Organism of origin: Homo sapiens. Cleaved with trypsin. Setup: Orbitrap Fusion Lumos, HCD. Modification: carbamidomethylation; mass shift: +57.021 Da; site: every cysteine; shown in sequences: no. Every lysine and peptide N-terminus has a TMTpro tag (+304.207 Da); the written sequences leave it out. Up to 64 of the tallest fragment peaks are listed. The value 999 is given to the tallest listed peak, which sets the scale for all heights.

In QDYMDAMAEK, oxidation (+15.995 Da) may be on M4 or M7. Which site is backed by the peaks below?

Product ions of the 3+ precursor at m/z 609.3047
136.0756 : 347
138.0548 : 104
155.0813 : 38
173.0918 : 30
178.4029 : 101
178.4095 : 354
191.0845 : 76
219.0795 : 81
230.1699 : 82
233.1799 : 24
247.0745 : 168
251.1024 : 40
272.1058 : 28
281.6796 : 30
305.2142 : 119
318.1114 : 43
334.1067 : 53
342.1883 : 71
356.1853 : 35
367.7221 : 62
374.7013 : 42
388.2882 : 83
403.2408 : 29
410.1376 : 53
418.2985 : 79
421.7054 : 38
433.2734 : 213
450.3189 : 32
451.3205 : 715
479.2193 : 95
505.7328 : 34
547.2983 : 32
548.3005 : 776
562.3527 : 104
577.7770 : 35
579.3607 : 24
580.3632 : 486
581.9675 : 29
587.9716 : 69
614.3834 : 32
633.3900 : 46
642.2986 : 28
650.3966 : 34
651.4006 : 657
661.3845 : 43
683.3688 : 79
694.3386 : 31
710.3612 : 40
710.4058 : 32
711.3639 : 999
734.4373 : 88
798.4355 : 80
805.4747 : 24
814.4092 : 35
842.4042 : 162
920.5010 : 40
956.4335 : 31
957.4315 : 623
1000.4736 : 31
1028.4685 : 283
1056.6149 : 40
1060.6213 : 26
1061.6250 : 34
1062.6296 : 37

M7 fits b4 at 842.4042, b5 at 957.4315 and b6 at 1028.4685; the alternative, M4, fails to. The residue carrying it is M7: QDYMDAM(ox)AEK.

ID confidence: 0.99
Fragment matches:
- 136.0756: immonium Y
- 191.0845: int(AM(ox)-CO)
- 219.0795: int(AM(ox))
- 247.0745: int(MD)
- 281.6796: y2-H2O²⁺
- 305.2142: cleaved tag
- 318.1114: int(MDA)
- 334.1067: int(DAM(ox))
- 410.1376: int(DYM)
- 433.2734: b1
- 451.3205: y1
- 548.3005: b2
- 562.3527: y2-H2O
- 580.3632: y2
- 587.9716: prec-CH4SO³⁺
- 633.3900: y3-H2O
- 651.4006: y3
- 683.3688: a3
- 694.3386: b3-NH3
- 711.3639: b3
- 734.4373: y4-CH4SO
- 798.4355: y4
- 805.4747: y5-CH4SO
- 814.4092: a4
- 842.4042: b4
- 920.5010: y6-CH4SO
- 957.4315: b5
- 1000.4736: a6
- 1028.4685: b6